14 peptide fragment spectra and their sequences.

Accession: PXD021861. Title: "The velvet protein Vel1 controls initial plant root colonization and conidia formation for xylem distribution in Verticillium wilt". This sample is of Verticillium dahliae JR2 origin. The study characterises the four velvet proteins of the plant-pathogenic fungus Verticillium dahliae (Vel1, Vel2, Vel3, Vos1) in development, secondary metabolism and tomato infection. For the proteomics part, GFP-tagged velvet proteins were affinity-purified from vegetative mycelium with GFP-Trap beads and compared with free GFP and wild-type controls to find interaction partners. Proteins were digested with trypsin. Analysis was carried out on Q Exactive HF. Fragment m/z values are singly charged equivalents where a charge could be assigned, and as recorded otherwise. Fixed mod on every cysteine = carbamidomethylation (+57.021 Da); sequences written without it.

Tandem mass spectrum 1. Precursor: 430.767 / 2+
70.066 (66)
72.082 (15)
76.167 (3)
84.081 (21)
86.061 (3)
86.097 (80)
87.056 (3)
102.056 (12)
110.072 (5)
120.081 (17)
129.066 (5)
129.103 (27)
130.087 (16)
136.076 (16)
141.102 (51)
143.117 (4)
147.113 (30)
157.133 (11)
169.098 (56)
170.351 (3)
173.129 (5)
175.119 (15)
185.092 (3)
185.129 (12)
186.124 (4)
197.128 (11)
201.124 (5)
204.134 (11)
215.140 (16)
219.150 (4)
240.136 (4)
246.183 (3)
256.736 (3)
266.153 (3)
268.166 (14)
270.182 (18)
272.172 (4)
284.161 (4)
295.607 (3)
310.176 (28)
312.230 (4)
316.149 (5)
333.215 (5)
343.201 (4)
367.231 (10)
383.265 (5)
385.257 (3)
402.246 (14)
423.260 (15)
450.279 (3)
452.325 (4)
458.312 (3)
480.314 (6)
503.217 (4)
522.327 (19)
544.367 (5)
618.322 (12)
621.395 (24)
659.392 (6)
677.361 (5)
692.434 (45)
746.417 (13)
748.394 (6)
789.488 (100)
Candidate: APAVVLYK (secure)
Calculated mass: 859.5167 Da
Order not fixed by the main ion series: none
Fragment ions: 147.113 (y(1)), 310.176 (y(2)), 423.260 (y(3)), 522.327 (y(4)), 621.395 (y(5)), 692.434 (y(6)), 789.488 (y(7)), 169.098 (b(2)), 240.136 (b(3)), 129.103 (y(1)-18), 130.087 (y(1)-17), 141.102 (a(2)), 268.166 (internal PAV), 270.182 (internal AVV), 312.230 (internal VVL), 383.265 (internal AVVL), 70.066 (imm P), 72.082 (imm V), 84.081 (imm K-17), 86.097 (imm L/I), 136.076 (imm Y)

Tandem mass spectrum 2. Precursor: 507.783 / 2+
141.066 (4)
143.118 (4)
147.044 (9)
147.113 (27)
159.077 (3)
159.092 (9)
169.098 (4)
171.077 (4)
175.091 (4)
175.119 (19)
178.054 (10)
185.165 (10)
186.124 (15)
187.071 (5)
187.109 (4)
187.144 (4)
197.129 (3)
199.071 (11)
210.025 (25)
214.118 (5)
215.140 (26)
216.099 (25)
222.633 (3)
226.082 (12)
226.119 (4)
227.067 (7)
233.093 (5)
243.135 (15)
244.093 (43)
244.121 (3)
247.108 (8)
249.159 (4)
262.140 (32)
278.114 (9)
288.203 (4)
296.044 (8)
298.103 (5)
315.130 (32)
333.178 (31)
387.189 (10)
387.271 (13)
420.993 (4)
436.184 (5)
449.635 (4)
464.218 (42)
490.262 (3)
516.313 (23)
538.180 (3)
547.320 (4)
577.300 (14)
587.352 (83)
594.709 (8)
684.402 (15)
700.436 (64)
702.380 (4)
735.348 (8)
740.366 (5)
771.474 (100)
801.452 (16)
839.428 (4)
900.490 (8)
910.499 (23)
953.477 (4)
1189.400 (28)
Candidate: NEALAEVLR (secure)
Calculated mass: 1013.5506 Da
Order not fixed by the main ion series: N1-E2
Fragment ions: 175.119 (y(1)), 288.203 (y(2)), 387.271 (y(3)), 516.313 (y(4)), 587.352 (y(5)), 700.436 (y(6)), 771.474 (y(7)), 244.093 (b(2)), 315.130 (b(3)), 226.082 (b(2)-18), 227.067 (b(2)-17), 298.103 (b(3)-17), 216.099 (a(2))

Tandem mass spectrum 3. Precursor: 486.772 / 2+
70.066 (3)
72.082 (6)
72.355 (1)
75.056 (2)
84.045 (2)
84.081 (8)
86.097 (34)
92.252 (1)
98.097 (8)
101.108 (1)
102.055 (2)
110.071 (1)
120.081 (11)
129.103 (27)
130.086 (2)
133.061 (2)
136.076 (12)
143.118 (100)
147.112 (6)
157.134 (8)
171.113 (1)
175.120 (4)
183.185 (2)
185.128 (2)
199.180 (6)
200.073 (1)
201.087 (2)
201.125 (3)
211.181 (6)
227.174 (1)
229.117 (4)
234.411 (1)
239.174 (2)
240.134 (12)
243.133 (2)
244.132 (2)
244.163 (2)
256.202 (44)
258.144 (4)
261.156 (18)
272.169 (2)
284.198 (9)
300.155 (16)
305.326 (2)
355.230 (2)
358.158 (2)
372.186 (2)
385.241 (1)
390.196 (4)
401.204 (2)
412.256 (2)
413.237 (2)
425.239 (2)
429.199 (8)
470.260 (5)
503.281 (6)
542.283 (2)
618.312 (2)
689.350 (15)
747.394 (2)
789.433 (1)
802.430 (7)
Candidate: IGIAGDDALK (probable)
Calculated mass: 971.5288 Da
Order not fixed by the main ion series: I1-G2, D6-L9
Fragment ions: 147.112 (y(1)), 618.312 (y(6)), 689.350 (y(7)), 802.430 (y(8)), 171.113 (b(2)), 284.198 (b(3)), 355.230 (b(4)), 412.256 (b(5)), 129.103 (y(1)-18), 130.086 (y(1)-17), 143.118 (a(2)), 256.202 (a(3)), 157.134 (internal IA-28), 185.128 (internal IA), 300.155 (internal DAL), 84.081 (imm K-17), 86.097 (imm L/I), 101.108 (imm K)

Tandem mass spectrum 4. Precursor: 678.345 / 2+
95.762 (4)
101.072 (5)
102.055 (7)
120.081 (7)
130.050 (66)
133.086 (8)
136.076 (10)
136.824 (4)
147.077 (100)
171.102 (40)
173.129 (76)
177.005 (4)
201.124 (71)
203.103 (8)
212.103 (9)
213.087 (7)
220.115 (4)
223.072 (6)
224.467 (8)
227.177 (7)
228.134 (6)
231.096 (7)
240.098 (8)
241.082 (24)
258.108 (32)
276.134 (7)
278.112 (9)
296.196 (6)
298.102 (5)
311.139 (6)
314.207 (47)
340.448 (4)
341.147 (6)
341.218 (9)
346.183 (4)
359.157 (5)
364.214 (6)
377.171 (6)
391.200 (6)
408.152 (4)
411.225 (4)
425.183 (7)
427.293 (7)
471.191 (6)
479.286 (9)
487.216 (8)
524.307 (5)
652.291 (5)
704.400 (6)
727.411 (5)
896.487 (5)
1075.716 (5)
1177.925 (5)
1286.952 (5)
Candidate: SILLNYFQTEQ (secure)
Calculated mass: 1354.6769 Da
Order not fixed by the main ion series: S1-I2, N5-Y6, F7-Q8, T9-E10
Fragment ions: 147.077 (y(1)), 377.171 (y(3)), 652.291 (y(5)), 201.124 (b(2)), 314.207 (b(3)), 427.293 (b(4)), 704.400 (b(6)), 130.050 (y(1)-17), 258.108 (y(2)-18), 359.157 (y(3)-18), 487.216 (y(4)-18), 296.196 (b(3)-18), 524.307 (b(5)-17), 173.129 (a(2)), 203.103 (internal TE-28), 213.087 (internal TE-18), 227.177 (internal IL), 228.134 (internal LN), 231.096 (internal TE), 276.134 (internal FQ), 278.112 (internal NY), 311.139 (internal YF), 341.218 (internal LLN), 391.200 (internal LNY), 425.183 (internal NYF), 101.072 (imm Q), 102.055 (imm E), 120.081 (imm F), 136.076 (imm Y)

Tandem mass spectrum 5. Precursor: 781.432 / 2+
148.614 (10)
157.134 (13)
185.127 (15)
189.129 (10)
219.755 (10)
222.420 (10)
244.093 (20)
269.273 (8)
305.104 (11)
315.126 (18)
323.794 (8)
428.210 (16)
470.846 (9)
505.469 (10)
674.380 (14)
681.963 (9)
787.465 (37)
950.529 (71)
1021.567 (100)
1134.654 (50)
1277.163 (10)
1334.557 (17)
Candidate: ALDGALAYISLVEAR (probable)
Calculated mass: 1560.8512 Da
Order not fixed by the main ion series: A1-L2, D3-A5, S10-R15
Fragment ions: 674.380 (y(6)), 787.465 (y(7)), 950.529 (y(8)), 1021.567 (y(9)), 1134.654 (y(10)), 185.127 (b(2)), 428.210 (b(5)), 157.134 (a(2)), 244.093 (internal DGA)

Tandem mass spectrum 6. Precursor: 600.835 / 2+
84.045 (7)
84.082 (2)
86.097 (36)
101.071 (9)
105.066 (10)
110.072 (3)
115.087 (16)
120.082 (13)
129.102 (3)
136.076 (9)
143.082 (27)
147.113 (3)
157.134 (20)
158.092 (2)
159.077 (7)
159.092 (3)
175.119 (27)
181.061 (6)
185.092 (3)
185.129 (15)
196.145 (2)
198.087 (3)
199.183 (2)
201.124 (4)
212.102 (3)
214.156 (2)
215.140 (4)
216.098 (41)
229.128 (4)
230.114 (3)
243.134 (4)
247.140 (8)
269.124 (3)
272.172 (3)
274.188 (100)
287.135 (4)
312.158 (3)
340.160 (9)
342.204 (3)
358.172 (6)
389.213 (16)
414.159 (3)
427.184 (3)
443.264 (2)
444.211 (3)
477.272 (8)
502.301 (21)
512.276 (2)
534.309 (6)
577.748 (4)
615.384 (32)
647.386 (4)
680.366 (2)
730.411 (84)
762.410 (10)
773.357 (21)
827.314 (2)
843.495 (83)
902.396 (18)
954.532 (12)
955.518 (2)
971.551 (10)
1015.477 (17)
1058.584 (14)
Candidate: AASQLDIIDVR (secure)
Calculated mass: 1199.6510 Da
Order not fixed by the main ion series: none
Fragment ions: 175.119 (y(1)), 274.188 (y(2)), 389.213 (y(3)), 502.301 (y(4)), 615.384 (y(5)), 730.411 (y(6)), 843.495 (y(7)), 971.551 (y(8)), 1058.584 (y(9)), 143.082 (b(2)), 230.114 (b(3)), 358.172 (b(4)), 158.092 (y(1)-17), 954.532 (y(8)-17), 477.272 (y(8)-18^2), 212.102 (b(3)-18), 340.160 (b(4)-18), 115.087 (a(2)), 159.077 (internal AS), 198.087 (internal SQ-18), 216.098 (internal SQ), 269.124 (internal ASQ-18), 287.135 (internal ASQ), 342.204 (internal LDI), 444.211 (internal SQLD), 84.045 (imm Q-17), 86.097 (imm L/I), 101.071 (imm Q)

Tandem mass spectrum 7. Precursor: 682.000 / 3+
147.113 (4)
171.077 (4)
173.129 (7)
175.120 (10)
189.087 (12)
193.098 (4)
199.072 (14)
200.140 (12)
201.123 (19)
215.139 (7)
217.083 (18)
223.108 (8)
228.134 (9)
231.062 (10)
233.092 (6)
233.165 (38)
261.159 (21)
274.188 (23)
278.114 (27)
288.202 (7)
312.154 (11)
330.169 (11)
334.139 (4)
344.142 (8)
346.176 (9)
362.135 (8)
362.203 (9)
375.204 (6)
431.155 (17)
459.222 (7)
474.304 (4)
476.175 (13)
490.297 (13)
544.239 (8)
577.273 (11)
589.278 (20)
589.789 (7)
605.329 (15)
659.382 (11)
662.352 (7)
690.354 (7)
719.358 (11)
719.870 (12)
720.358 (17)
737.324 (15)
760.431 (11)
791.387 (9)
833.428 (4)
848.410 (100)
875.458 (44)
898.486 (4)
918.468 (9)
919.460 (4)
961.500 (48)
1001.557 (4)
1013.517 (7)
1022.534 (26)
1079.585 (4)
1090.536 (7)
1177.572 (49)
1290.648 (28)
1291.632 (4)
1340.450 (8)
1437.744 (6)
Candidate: ESYNIFLSELGADDKNTK (secure)
Calculated mass: 2042.9797 Da
Order not fixed by the main ion series: E1-S2, Y3-I5, N16-T17
Fragment ions: 147.113 (y(1)), 362.203 (y(3)), 490.297 (y(4)), 605.329 (y(5)), 720.358 (y(6)), 791.387 (y(7)), 848.410 (y(8)), 961.500 (y(9)), 1090.536 (y(10)), 1177.572 (y(11)), 589.278 (y(11)^2), 1290.648 (y(12)), 1437.744 (y(13)), 719.358 (y(13)^2), 217.083 (b(2)), 199.072 (b(2)-18), 362.135 (b(3)-18), 476.175 (b(4)-18), 737.324 (b(6)-17), 189.087 (a(2)), 173.129 (internal LS-28), 200.140 (internal NI-28), 201.123 (internal LS), 228.134 (internal NI), 231.062 (internal DD), 233.165 (internal IF-28), 261.159 (internal IF), 278.114 (internal YN), 375.204 (internal NIF), 459.222 (internal DKNT)

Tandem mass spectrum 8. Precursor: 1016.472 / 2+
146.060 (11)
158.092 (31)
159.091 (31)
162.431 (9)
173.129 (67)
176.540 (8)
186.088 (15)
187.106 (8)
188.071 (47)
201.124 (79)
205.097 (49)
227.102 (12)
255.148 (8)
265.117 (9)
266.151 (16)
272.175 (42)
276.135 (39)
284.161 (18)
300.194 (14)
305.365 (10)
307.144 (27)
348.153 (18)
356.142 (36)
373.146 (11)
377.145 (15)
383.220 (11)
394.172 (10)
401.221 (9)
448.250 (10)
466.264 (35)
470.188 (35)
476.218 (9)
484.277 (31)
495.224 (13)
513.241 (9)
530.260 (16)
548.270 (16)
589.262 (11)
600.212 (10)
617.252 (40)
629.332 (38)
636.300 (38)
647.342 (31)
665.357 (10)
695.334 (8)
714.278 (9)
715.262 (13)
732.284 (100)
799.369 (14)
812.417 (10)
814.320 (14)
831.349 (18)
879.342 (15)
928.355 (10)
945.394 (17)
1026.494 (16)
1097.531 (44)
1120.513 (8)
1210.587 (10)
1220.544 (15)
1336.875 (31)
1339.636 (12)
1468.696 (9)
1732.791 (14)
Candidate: TVVTTYFPEENFDVNAW (probable)
Calculated mass: 2030.9262 Da
Order not fixed by the main ion series: T1-V2, T4-Y6, P8-N15
Fragment ions: 205.097 (y(1)), 276.135 (y(2)), 1220.544 (y(10)), 201.124 (b(2)), 300.194 (b(3)), 665.357 (b(6)), 812.417 (b(7)), 373.146 (y(3)-17), 484.277 (b(5)-18), 647.342 (b(6)-18), 173.129 (a(2)), 377.145 (internal NFD), 470.188 (internal PEEN), 476.218 (internal NFDV), 513.241 (internal TTYF), 732.284 (internal PEENFD), 159.091 (imm W)

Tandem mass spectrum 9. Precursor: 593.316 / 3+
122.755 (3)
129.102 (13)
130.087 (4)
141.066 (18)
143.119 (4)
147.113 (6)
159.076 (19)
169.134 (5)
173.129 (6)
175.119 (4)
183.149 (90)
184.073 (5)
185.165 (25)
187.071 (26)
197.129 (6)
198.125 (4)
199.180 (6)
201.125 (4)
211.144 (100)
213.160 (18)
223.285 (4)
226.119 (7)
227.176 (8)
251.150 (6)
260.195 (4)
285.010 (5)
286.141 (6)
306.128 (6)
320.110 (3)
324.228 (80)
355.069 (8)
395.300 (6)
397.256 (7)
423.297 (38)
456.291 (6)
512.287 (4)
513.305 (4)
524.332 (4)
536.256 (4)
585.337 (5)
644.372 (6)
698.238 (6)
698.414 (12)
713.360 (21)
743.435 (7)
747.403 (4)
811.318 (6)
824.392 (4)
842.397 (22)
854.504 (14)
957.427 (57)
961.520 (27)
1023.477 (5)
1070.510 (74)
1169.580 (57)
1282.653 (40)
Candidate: ADVPIIVIDESNDHLK (secure)
Calculated mass: 1776.9258 Da
Order not fixed by the main ion series: A1-D2, P4-I5, S11-N12
Fragment ions: 147.113 (y(1)), 260.195 (y(2)), 397.256 (y(3)), 512.287 (y(4)), 713.360 (y(6)), 842.397 (y(7)), 957.427 (y(8)), 1070.510 (y(9)), 1169.580 (y(10)), 1282.653 (y(11)), 187.071 (b(2)), 286.141 (b(3)), 129.102 (y(1)-18), 130.087 (y(1)-17), 824.392 (y(7)-18), 159.076 (a(2)), 324.228 (internal PII), 423.297 (internal VPII)

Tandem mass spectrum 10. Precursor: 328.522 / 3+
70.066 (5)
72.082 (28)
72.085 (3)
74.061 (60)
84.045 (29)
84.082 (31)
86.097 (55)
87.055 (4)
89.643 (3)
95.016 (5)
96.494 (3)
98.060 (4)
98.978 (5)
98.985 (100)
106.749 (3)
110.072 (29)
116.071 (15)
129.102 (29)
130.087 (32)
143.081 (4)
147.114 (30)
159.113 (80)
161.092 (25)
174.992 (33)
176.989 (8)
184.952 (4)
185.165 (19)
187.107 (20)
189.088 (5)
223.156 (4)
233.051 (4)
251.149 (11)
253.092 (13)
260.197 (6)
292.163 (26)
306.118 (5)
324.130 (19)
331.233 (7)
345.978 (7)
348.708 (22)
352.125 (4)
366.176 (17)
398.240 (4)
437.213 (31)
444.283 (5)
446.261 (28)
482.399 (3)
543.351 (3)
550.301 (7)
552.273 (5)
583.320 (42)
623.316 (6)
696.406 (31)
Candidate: TSVLHDALK (secure)
Calculated mass: 982.5447 Da
Order not fixed by the main ion series: T1-S2
Fragment ions: 147.114 (y(1)), 74.061 (y(1)^2), 260.197 (y(2)), 331.233 (y(3)), 446.261 (y(4)), 583.320 (y(5)), 292.163 (y(5)^2), 696.406 (y(6)), 348.708 (y(6)^2), 398.240 (y(7)^2), 189.088 (b(2)), 129.102 (y(1)-18), 130.087 (y(1)-17), 161.092 (a(2)), 159.113 (internal SV-28), 187.107 (internal SV), 223.156 (internal LH-28), 251.149 (internal LH), 253.092 (internal HD), 324.130 (internal HDA), 366.176 (internal LHD), 437.213 (internal LHDA), 72.082 (imm V), 84.082 (imm K-17), 86.097 (imm L/I), 110.072 (imm H)

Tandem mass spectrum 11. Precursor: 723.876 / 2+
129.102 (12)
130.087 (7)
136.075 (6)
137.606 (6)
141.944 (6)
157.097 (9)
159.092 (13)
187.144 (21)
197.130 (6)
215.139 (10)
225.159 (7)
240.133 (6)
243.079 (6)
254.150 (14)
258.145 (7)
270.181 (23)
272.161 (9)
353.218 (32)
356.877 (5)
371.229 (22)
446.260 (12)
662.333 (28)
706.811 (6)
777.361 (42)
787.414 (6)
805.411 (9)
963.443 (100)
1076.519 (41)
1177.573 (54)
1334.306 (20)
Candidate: VGLTLWDSEGLEK (secure)
Calculated mass: 1445.7402 Da
Order not fixed by the main ion series: V1-G2, S8-E9, G10-K13
Fragment ions: 446.260 (y(4)), 662.333 (y(6)), 777.361 (y(7)), 963.443 (y(8)), 1076.519 (y(9)), 1177.573 (y(10)), 157.097 (b(2)), 270.181 (b(3)), 371.229 (b(4)), 130.087 (y(1)-17), 258.145 (y(2)-18), 353.218 (b(4)-18), 129.102 (a(2)), 187.144 (internal LT-28), 197.130 (internal LT-18), 215.139 (internal LT), 254.150 (internal GLT-18), 272.161 (internal GLT), 159.092 (imm W)

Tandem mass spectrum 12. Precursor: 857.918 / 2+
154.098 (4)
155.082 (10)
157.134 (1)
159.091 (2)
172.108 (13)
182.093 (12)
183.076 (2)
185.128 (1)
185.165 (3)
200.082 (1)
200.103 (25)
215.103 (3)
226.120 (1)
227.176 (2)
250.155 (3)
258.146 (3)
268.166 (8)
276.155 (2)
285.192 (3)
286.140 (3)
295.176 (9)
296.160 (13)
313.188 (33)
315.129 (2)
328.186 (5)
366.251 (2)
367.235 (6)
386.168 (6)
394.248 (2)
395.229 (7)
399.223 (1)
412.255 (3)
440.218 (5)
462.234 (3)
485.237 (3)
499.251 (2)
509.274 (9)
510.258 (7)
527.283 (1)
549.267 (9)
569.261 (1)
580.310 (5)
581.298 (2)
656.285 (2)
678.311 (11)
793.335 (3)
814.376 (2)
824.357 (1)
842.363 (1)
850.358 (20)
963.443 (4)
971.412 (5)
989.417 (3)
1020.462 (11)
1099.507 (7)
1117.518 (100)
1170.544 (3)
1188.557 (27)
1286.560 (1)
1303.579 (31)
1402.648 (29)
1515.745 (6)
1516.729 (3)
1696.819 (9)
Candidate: QAIVDAPGIGDESWEK (secure)
Calculated mass: 1713.8210 Da
Order not fixed by the main ion series: Q1-A2, E15-K16
Fragment ions: 276.155 (y(2)), 462.234 (y(3)), 549.267 (y(4)), 678.311 (y(5)), 793.335 (y(6)), 850.358 (y(7)), 963.443 (y(8)), 1020.462 (y(9)), 1117.518 (y(10)), 1188.557 (y(11)), 1303.579 (y(12)), 1402.648 (y(13)), 1515.745 (y(14)), 200.103 (b(2)), 313.188 (b(3)), 412.255 (b(4)), 527.283 (b(5)), 258.146 (y(2)-18), 1099.507 (y(10)-18), 1170.544 (y(11)-18), 1286.560 (y(12)-17), 182.093 (b(2)-18), 183.076 (b(2)-17), 295.176 (b(3)-18), 296.160 (b(3)-17), 394.248 (b(4)-18), 395.229 (b(4)-17), 509.274 (b(5)-18), 510.258 (b(5)-17), 580.310 (b(6)-18), 581.298 (b(6)-17), 172.108 (a(2)), 285.192 (a(3)), 155.082 (internal PG), 157.134 (internal AI-28), 185.128 (internal AI), 215.103 (internal VD), 226.120 (internal APG), 268.166 (internal PGI), 286.140 (internal VDA), 328.186 (internal IVD), 399.223 (internal AIVD), 440.218 (internal PGIGD), 569.261 (internal PGIGDE), 159.091 (imm W)

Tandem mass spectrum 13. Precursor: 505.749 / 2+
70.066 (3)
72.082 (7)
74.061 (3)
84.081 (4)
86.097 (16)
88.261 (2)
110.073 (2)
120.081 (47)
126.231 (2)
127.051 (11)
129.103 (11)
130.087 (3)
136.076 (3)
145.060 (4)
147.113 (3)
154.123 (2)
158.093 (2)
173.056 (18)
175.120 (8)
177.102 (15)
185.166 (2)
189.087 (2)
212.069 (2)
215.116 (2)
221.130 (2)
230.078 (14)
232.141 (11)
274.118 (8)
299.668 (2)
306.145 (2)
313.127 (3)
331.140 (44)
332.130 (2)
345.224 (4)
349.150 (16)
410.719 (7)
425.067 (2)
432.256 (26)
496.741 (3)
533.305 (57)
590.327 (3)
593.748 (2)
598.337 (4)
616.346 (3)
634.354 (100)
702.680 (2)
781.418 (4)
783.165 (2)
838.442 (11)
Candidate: GDGFTTSLGR (secure)
Calculated mass: 1009.4829 Da
Order not fixed by the main ion series: G1-D2
Fragment ions: 175.120 (y(1)), 232.141 (y(2)), 345.224 (y(3)), 432.256 (y(4)), 533.305 (y(5)), 634.354 (y(6)), 781.418 (y(7)), 838.442 (y(8)), 173.056 (b(2)), 230.078 (b(3)), 158.093 (y(1)-17), 215.116 (y(2)-17), 616.346 (y(6)-18), 410.719 (y(8)-18^2), 212.069 (b(3)-18), 145.060 (a(2)), 496.741 (precursor-18^2), 189.087 (internal TS), 306.145 (internal GFT), 74.061 (imm T), 86.097 (imm L/I), 120.081 (imm F)

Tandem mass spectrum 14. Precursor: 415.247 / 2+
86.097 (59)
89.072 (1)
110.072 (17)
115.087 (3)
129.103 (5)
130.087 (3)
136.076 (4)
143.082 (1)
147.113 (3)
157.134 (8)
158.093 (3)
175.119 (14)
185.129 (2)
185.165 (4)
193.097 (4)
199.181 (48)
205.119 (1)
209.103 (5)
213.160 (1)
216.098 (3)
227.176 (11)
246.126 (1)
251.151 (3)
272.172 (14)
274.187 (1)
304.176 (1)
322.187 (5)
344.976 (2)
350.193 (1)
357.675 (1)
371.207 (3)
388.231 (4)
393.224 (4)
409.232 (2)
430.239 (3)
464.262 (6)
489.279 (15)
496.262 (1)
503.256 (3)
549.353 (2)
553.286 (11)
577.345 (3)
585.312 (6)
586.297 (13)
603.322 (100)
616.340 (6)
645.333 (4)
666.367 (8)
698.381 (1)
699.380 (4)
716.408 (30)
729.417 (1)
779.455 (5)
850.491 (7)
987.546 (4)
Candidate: LLNTNVR (secure)
Calculated mass: 828.4818 Da
Order not fixed by the main ion series: none
Fragment ions: 175.119 (y(1)), 274.187 (y(2)), 388.231 (y(3)), 489.279 (y(4)), 603.322 (y(5)), 716.408 (y(6)), 227.176 (b(2)), 158.093 (y(1)-17), 371.207 (y(3)-17), 585.312 (y(5)-18), 586.297 (y(5)-17), 699.380 (y(6)-17), 350.193 (y(6)-17^2), 199.181 (a(2)), 216.098 (internal NT), 86.097 (imm L/I)